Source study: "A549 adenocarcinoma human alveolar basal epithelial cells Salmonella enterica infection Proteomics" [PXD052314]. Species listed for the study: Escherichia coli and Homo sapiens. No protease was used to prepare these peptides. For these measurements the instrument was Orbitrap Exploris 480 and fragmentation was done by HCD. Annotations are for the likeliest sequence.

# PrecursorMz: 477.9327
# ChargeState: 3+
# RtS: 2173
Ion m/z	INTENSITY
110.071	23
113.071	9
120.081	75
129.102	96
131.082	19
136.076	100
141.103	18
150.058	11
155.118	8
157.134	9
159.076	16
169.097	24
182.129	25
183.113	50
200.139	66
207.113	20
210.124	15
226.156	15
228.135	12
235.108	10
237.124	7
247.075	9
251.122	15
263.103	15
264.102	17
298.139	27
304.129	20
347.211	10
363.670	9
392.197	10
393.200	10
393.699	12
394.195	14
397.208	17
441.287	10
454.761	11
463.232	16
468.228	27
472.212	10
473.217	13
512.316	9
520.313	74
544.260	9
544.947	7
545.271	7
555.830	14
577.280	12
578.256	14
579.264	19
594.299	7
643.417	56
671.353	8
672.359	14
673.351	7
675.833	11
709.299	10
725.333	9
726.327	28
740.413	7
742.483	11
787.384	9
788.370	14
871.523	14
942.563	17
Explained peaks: 136.08 (imm. Y); 520.31 (y10++); 643.42 (y6); 298.14 (int(PAE)); 304.13 (b3-H2O); 131.08 (a2); 942.56 (y9); 397.21 (int(PAEV)); 159.08 (b2); 871.52 (y8); 555.83 (y11++); 742.48 (y7); 472.21 (b5-H2O); 512.32 (int(PKSKA))
Possible identities:
1. GTYAPAEVPKSKAL, high
Elemental formula: C65H106N16O20; Theoretical neutral mass: 1430.7769 Da; Precursor error: -0.5 ppm; Backbone bonds with an ion: 7 of 13; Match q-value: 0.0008; Neutral mass: 1430.776 Da; Order not fixed by the main ion series: G1-T2, P9-L14